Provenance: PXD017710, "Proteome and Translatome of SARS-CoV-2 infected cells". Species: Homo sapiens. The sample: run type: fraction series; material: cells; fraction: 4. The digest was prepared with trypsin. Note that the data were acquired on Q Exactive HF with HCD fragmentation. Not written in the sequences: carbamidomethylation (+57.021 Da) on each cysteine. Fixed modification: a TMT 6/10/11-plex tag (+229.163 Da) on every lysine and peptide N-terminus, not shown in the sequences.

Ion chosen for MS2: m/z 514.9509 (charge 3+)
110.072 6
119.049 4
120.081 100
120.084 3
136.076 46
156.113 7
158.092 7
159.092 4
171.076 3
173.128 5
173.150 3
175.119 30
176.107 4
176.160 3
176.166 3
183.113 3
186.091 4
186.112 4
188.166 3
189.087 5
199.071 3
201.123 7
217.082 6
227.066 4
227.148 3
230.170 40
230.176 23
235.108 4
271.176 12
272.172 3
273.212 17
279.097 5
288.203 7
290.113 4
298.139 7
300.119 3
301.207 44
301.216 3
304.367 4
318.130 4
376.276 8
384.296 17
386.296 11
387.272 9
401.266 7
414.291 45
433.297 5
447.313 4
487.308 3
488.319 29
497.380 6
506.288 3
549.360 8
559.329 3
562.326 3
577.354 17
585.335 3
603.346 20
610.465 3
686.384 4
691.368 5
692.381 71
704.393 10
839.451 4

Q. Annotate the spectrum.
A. imm. F = 120.081; imm. Y = 136.076; y1-NH3 = 158.092; internal-TV-CO = 173.128; y1 = 175.119; internal-TV-H2O = 183.113; internal-TD-CO = 189.087; internal-TD-H2O = 199.071; internal-TV = 201.123; internal-TD = 217.082; tag ion = 230.170; y2-NH3 = 271.176; a1 = 273.212; internal-YD = 279.097; y2 = 288.203; internal-TDT-H2O = 300.119; b1 = 301.207; internal-TDT = 318.130; a2 = 386.296; y3 = 387.272; b2 = 414.291; y4 = 488.319; a3 = 549.360; b3 = 577.354; y5-H2O = 585.335; y5 = 603.346; y6-H2O = 686.384; b4 = 692.381; y6 = 704.393; b5 = 839.451

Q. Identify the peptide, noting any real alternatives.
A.
1. AIYDFTDTVIR, 99%

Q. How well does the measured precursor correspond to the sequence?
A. The error is +1.0 ppm, given a calculated m/z of 514.9504.

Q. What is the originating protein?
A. [Pyruvate dehydrogenase (acetyl-transferring)] kinase isozyme 1, mitochondrial (PDK1, Q15118), residues 134 to 144.